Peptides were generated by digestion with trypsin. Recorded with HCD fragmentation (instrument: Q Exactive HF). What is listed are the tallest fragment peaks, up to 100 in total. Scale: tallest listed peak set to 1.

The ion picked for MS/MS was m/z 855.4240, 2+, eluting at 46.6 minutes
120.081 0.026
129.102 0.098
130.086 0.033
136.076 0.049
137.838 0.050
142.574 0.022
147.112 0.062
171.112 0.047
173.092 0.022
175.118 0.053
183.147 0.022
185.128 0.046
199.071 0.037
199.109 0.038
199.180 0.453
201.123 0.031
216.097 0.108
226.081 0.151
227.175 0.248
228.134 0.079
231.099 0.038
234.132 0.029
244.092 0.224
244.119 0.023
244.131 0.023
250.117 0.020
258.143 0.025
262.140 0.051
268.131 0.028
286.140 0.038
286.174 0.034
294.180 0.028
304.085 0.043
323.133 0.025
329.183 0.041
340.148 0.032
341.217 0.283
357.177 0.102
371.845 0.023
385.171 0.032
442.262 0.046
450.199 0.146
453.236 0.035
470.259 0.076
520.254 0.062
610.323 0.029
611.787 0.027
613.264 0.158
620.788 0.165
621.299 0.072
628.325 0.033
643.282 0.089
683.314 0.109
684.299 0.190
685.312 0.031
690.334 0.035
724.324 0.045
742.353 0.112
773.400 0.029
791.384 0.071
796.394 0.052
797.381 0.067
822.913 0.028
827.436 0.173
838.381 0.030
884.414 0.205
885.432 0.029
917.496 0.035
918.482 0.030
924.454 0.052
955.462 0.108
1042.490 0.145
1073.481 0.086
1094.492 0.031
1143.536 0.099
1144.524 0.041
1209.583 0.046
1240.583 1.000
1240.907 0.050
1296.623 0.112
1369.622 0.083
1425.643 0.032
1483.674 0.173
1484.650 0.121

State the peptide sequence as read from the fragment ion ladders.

The precursor's neutral mass is 1708.833 Da, given m/z 855.4240 and charge 2+.

From the C-terminus, the y series, with water plus one proton (19.018) as its origin:
y1 147.112: +128.094 = K
y2 262.140: +115.028 = D
y4 450.199: +188.059 = possibly G + M
y5 613.264: +163.065 = Y
y6 684.299: +71.035 = A
y7 797.381: +113.082 = L/I
y8 884.414: +87.033 = S
y9 955.462: +71.048 = A
y10 1042.490: +87.028 = S
y11 1143.536: +101.046 = T
y12 1240.583: +97.047 = P
y13 1369.622: +129.039 = E
y14 1483.674: +114.052 = N
The gap from the last y ion to the whole peptide (MH+) is 226.17, which corresponds to possibly L/I + L/I

In the b series, reading runs from the N-terminus and begins at a proton (1.007):
b2 227.175: +226.168 = possibly L/I + L/I
b3 341.217: +114.042 = N
b4 470.259: +129.042 = E

These singly charged ions give only part of the sequence: [226.168]NEPTSASLAY[188.059]DK. Leu and Ile weigh the same, so both are written L.

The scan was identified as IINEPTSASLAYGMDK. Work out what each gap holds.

226.168: II, 226.168 by calculation
188.059: GM, 188.062 by calculation
The whole peptide comes to 1708.834 Da, against 1708.833 measured.

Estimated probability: 0.99
Matched peaks: y1-H2O = 129.102, y1-NH3 = 130.086, imm. Y = 136.076, y1 = 147.112, int(PT-CO) = 171.112, int(LA) = 185.128, int(PT) = 199.109, a2 = 199.180, int(SL) = 201.123, int(NE-CO) = 216.097, int(NE-H2O) = 226.081, b2 = 227.175, int(IN) = 228.134, int(NE) = 244.092, y2-H2O = 244.131, y2 = 262.140, int(PTS-H2O) = 268.131, int(PTS) = 286.140, b3 = 341.217, int(INE) = 357.177, a4 = 442.262, y4 = 450.199, b4-NH3 = 453.236, b4 = 470.259, y12-H2O²⁺ = 611.787, y5 = 613.264, y12²⁺ = 620.788, y6 = 684.299, y13²⁺ = 685.312, y7 = 797.381, y8 = 884.414, y9 = 955.462, y10 = 1042.490, y11 = 1143.536, y12 = 1240.583, y13 = 1369.622, y14 = 1483.674